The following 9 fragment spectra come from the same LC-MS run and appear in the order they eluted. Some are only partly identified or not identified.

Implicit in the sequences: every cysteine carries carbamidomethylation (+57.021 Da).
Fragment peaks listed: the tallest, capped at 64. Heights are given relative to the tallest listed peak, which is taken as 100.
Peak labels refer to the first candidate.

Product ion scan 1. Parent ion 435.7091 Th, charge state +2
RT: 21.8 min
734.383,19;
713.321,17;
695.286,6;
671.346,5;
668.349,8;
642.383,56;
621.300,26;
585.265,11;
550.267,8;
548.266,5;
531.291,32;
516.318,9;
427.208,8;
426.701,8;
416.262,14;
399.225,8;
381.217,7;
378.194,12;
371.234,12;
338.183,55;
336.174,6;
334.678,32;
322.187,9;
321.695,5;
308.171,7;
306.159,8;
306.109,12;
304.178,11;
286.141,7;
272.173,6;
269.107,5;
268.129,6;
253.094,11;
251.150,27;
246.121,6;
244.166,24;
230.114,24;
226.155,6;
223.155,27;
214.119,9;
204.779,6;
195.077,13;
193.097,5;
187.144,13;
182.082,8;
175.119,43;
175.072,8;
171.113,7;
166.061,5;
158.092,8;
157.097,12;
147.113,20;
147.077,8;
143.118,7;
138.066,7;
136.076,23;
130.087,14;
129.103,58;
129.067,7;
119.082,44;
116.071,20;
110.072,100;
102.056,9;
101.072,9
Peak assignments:
* 175.12 = y(1) +R
* 416.26 = y(3) +LQ
* 531.29 = y(4) +D
* 668.35 = y(5) +H
* 334.68 = y(5)++
* 378.19 = y(6)++ +S
* 158.09 = y(1)-NH3
* 175.07 = a(2)
* 426.70 = precursor-H2O++
* 101.07 = immonium Q
* 110.07 = immonium H
Peptide call: DSHDLQR, probability 99%
Observed mass: 869.404 Da
Peptide ends: one end was not made by the enzyme

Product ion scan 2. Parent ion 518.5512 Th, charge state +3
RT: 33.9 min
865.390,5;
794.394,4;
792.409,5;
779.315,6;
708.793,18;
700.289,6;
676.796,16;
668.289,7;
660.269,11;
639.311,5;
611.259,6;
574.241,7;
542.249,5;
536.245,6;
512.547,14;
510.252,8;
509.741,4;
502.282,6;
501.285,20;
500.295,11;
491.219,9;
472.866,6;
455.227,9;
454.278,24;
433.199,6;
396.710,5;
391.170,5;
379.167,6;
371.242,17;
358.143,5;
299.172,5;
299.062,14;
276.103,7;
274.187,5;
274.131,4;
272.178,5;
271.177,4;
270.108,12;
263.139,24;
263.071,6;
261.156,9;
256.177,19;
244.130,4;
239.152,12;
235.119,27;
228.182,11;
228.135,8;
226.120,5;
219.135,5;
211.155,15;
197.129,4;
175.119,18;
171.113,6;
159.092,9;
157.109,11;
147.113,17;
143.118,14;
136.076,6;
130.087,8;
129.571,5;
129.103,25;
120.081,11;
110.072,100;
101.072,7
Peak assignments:
* 147.11 = y(1) +K
* 261.16 = y(2) +N
* 536.25 = y(5) +GAM[Oxidation]
* 574.24 = y(11)++
* 660.27 = y(13)++ +GD
* 708.79 = y(14)++ +P
* 472.87 = y(14)+++
* 235.12 = b(2) +HP
* 611.26 = b(6)
* 129.10 = y(1)-H2O
* 130.09 = y(1)-NH3
* 244.13 = y(2)-NH3
* 391.17 = y(3)-NH3
* 542.25 = y(11)-CH4SO++
* 676.80 = y(14)-CH4SO++
* 700.29 = y(14)-NH3++
* 274.13 = b(3)-H2O
* 512.55 = precursor-H2O+++
* 270.11 = internal-PGD
* 276.10 = internal-GAM[Oxidation]
* 101.07 = immonium Q
* 110.07 = immonium H
* 120.08 = immonium F
Peptide call: HPGDFGADAQGAM[Oxidation]NK with a sodium ion in place of a proton (+21.982 Da) (unlocalised), probability 90%
Observed mass: 1552.632 Da

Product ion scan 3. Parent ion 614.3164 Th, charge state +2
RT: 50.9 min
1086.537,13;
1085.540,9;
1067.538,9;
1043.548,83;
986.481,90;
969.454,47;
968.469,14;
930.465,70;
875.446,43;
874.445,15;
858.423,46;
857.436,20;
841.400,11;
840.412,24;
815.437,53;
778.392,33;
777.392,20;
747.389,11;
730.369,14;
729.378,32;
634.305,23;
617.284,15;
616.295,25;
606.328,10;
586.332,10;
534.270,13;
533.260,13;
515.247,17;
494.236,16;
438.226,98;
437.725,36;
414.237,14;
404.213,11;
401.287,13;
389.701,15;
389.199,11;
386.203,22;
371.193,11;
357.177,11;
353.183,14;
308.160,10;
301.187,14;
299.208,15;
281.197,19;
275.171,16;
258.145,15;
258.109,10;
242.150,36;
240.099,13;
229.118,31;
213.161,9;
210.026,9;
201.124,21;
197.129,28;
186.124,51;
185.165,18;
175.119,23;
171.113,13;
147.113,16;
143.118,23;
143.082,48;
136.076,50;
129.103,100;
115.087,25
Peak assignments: no assignments
Peptide call: not identified
Observed mass: 1226.618 Da

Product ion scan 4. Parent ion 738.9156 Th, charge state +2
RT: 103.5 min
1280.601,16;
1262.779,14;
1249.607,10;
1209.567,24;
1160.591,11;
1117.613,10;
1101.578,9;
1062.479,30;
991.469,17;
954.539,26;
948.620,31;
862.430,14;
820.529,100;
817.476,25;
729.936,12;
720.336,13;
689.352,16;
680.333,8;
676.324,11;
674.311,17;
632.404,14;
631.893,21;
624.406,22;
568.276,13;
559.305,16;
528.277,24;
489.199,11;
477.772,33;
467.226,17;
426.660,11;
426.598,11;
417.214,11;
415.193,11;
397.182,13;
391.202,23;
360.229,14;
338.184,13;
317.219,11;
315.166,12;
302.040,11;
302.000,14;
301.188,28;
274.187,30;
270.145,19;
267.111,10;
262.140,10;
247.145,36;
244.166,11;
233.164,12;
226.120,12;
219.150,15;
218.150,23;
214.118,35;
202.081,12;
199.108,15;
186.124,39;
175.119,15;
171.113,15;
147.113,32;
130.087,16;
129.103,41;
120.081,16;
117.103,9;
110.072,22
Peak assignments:
* 147.11 = y(1) +K
* 218.15 = y(2) +A
* 317.22 = y(3) +V
* 817.48 = y(9)
* 954.54 = y(10) +H
* 477.77 = y(10)++
* 1117.61 = y(11) +Y
* 559.31 = y(11)++
* 247.15 = b(2) +VF
* 360.23 = b(3) +I
* 129.10 = y(1)-H2O
* 130.09 = y(1)-NH3
* 219.15 = a(2)
* 110.07 = immonium H
* 120.08 = immonium F
Peptide call: VFIYHGSSLGVVAK, probability 99%
Observed mass: 1475.817 Da

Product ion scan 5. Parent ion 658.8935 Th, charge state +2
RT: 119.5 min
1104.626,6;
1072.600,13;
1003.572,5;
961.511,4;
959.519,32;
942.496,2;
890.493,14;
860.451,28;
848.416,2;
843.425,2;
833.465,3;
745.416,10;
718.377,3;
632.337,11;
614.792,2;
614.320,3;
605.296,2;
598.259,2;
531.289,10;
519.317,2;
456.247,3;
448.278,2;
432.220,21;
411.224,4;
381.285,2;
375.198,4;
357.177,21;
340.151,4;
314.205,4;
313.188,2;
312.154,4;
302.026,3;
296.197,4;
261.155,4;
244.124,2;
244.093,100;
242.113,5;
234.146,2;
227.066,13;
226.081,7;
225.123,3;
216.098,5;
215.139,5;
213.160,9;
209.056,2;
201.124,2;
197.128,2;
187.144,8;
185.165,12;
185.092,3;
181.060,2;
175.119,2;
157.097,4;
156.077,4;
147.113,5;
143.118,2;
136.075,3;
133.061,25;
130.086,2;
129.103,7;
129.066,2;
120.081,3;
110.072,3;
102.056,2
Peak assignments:
* 147.11 = y(1) +K
* 234.15 = y(2) +S
* 448.28 = y(4) +TL
* 519.32 = y(5) +A
* 833.47 = y(8) +SQV
* 890.49 = y(9) +G
* 1003.57 = y(10) +I
* 1104.63 = y(11) +T
* 213.16 = b(2) +VL
* 314.21 = b(3) +T
* 129.10 = y(1)-H2O
* 130.09 = y(1)-NH3
* 296.20 = b(3)-H2O
* 185.17 = a(2)
Peptide call: VLTIGSQVATLSK, probability 90%
Observed mass: 1315.772 Da
Peptide ends: one end was not made by the enzyme

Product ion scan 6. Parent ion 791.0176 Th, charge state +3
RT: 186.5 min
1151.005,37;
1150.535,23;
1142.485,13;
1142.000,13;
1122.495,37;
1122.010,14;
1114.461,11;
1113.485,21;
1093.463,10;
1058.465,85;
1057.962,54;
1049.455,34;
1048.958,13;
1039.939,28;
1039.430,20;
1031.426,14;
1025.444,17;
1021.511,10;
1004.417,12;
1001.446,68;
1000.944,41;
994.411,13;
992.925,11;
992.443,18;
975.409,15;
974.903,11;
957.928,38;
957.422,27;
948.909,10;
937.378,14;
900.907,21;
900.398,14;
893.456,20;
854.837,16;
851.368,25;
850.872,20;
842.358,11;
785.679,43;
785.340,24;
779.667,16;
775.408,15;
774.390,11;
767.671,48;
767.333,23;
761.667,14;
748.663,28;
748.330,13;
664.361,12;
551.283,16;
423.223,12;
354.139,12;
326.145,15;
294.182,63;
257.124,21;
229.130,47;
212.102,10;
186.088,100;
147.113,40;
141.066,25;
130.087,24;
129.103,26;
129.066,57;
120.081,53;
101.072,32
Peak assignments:
* 147.11 = y(1) +K
* 294.18 = y(2) +F
* 423.22 = y(3) +E
* 551.28 = y(4) +Q
* 664.36 = y(5) +I
* 893.46 = y(7) +TQ
* 1021.51 = y(8) +Q
* 850.87 = y(13)++
* 900.40 = y(14)++ +V
* 957.42 = y(15)++ +N
* 1000.94 = y(16)++ +S
* 1057.96 = y(17)++ +N
* 1093.46 = y(18)++ +A
* 1122.01 = y(19)++ +G
* 748.33 = y(19)+++
* 767.33 = y(20)+++ +G
* 129.07 = b(2) +AG
* 186.09 = b(3) +G
* 257.12 = b(4) +A
* 129.10 = y(1)-H2O
* 130.09 = y(1)-NH3
* 775.41 = y(6)-NH3
* 842.36 = y(13)-NH3++
* 948.91 = y(15)-NH3++
* 992.44 = y(16)-NH3++
* 1048.96 = y(17)-H2O++
* 1049.46 = y(17)-NH3++
* 1113.49 = y(19)-NH3++
* 1142.00 = y(20)-NH3++
* 354.14 = b(5)-NH3
* 101.07 = a(2)
* 229.13 = a(4)
* 785.34 = precursor-NH3+++
* 120.08 = immonium F
* 748.66 = y(19)+++ isotope
* 767.67 = y(20)+++ isotope
* 785.68 = precursor-NH3+++ isotope
* 851.37 = y(13)++ isotope
* 900.91 = y(14)++ isotope
* 957.93 = y(15)++ isotope
* 1001.45 = y(16)++ isotope
* 1058.47 = y(17)++ isotope
Peptide call: AGGANSNVFSMFEQTQIQEFK and a calcium ion in place of two protons (+37.947 Da), position not fixed by the fragments, probability 90%
Observed mass: 2370.031 Da

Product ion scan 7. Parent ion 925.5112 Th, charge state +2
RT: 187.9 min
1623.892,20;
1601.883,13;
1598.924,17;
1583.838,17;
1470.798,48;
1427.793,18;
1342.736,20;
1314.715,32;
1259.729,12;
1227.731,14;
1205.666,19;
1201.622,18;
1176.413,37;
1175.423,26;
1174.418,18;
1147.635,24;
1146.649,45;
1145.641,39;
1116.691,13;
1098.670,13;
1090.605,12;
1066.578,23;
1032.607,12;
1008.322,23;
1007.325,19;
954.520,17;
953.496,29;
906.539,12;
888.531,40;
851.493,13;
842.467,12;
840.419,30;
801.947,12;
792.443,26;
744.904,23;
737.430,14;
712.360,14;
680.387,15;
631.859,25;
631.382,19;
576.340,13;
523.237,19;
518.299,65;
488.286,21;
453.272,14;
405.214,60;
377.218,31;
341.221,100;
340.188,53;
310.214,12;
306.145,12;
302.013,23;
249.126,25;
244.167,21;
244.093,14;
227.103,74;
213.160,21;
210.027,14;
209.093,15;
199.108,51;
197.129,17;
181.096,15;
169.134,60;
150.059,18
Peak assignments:
* 150.06 = y(1) +M
* 249.13 = y(2) +V
* 1201.62 = y(10)
* 1314.72 = y(11) +I
* 1427.79 = y(12) +L
* 1623.89 = y(14) +PV
* 227.10 = b(2) +EP
* 906.54 = b(8)
* 1116.69 = b(10) +PL
* 744.90 = b(13)++ +EDQ
* 1601.88 = b(14) +L
* 209.09 = b(2)-H2O
* 306.15 = b(3)-H2O
* 405.21 = b(4)-H2O
* 518.30 = b(5)-H2O
* 631.38 = b(6)-H2O
* 888.53 = b(8)-H2O
* 1098.67 = b(10)-H2O
* 1342.74 = b(12)-H2O
* 1470.80 = b(13)-H2O
* 792.44 = b(14)-H2O++
* 842.47 = b(15)-NH3++
* 199.11 = a(2)
* 169.13 = internal-PV-CO
* 197.13 = internal-PV
* 213.16 = internal-VL
* 244.09 = internal-DQ
* 310.21 = internal-PVL
* 340.19 = internal-PLE
* 341.22 = internal-QLV
Peptide call: EPPVLITRPLEDQLVM, probability 99%
Observed mass: 1849.008 Da
Peptide ends: one end was not made by the enzyme

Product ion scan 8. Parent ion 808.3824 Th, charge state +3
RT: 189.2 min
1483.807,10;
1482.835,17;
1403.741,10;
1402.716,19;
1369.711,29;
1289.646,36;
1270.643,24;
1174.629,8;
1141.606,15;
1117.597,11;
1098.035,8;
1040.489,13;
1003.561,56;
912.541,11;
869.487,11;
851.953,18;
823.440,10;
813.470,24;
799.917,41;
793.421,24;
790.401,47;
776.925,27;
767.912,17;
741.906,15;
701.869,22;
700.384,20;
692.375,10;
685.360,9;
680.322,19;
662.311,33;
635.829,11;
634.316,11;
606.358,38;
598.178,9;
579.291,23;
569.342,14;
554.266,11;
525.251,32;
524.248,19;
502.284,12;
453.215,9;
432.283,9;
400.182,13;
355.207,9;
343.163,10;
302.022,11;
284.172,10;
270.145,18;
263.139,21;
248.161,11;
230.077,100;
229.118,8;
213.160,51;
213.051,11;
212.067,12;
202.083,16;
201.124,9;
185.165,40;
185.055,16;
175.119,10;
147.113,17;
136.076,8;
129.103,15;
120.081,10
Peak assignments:
* 147.11 = y(1) +K
* 248.16 = y(2) +T
* 432.28 = y(4) +AL
* 569.34 = y(5) +H
* 700.38 = y(6) +M
* 813.47 = y(7) +I
* 912.54 = y(8) +V
* 1141.61 = y(10) +ND
* 1270.64 = y(11) +E
* 635.83 = y(11)++
* 1369.71 = y(12) +V
* 685.36 = y(12)++
* 741.91 = y(13)++ +I
* 823.44 = y(14)++ +Y
* 851.95 = y(15)++ +G
* 1040.49 = y(18)++ +DDM[Oxidation]
* 230.08 = b(2) +DN
* 343.16 = b(3) +L
* 129.10 = y(1)-H2O
* 212.07 = b(2)-H2O
* 213.05 = b(2)-NH3
* 202.08 = a(2)
* 136.08 = immonium Y
Peptide call: DNLDDM[Oxidation]GYIVENDVIMHALTK at M+1, probability 99%
Observed mass: 2422.125 Da (M+1 peak)

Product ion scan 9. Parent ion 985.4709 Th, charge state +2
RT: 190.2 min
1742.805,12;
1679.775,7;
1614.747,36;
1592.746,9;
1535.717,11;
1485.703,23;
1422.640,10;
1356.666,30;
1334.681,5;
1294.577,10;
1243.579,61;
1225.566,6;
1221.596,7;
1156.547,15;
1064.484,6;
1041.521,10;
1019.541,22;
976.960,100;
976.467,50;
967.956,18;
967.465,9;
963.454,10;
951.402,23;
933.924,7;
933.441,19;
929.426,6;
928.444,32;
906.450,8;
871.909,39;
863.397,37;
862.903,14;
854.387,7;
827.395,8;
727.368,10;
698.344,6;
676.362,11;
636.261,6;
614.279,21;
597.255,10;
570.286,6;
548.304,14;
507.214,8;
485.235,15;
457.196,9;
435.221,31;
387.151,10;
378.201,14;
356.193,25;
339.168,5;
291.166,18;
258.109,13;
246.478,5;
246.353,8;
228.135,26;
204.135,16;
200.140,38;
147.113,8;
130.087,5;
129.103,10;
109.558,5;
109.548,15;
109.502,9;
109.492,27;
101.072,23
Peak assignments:
* 147.11 = y(1) +K
* 204.14 = y(2) +G
* 291.17 = y(3) +S
* 378.20 = y(4) +S
* 435.22 = y(5) +G
* 548.30 = y(6) +L
* 676.36 = y(7) +Q
* 906.45 = y(9) +TE
* 1019.54 = y(10) +L
* 1156.55 = y(11) +D[Cation:Na]
* 1243.58 = y(12) +S
* 1356.67 = y(13) +I
* 1485.70 = y(14) +E
* 1614.75 = y(15) +E
* 1742.81 = y(16) +Q
* 871.91 = y(16)++
* 928.44 = y(17)++ +L
* 228.14 = b(2) +NL
* 356.19 = b(3) +Q
* 485.24 = b(4) +E
* 614.28 = b(5) +E
* 727.37 = b(6) +I
* 951.40 = b(8) +SD[Cation:Na]
* 1064.48 = b(9) +L
* 1294.58 = b(11) +TE
* 1422.64 = b(12) +Q
* 1535.72 = b(13) +L
* 1592.75 = b(14) +G
* 1679.78 = b(15) +S
* 129.10 = y(1)-H2O
* 130.09 = y(1)-NH3
* 1225.57 = y(12)-H2O
* 862.90 = y(16)-H2O++
* 863.40 = y(16)-NH3++
* 339.17 = b(3)-NH3
* 597.26 = b(5)-NH3
* 200.14 = a(2)
* 976.47 = precursor-H2O++
* 976.96 = precursor-NH3++
* 258.11 = internal-QE
* 387.15 = internal-QEE
* 101.07 = immonium Q
Peptide call: NLQEEISDLTEQLGSSGK with a sodium ion in place of a proton (+21.982 Da); the site is not settled, probability 90%
Observed mass: 1968.927 Da

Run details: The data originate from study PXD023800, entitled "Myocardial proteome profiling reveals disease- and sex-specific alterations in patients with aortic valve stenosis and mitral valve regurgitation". Organism(s): Homo sapiens. Left ventricular myocardial biopsies from patients with aortic valve stenosis, mitral valve regurgitation and healthy donor hearts were profiled by label-free proteomics to find disease- and sex-specific protein changes. Individual samples were measured on an Orbitrap Fusion, and a pooled reference peptide mix from all groups was measured on a Q Exactive HF-X. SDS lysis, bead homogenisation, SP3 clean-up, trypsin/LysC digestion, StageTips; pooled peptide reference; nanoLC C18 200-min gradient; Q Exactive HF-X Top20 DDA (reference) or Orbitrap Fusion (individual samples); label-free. The sample: run type: pooled QC; method: Q Exactive HF-X, label-free data-dependent acquisition, unfractionated. The digestion used trypsin. Fragmentation = HCD.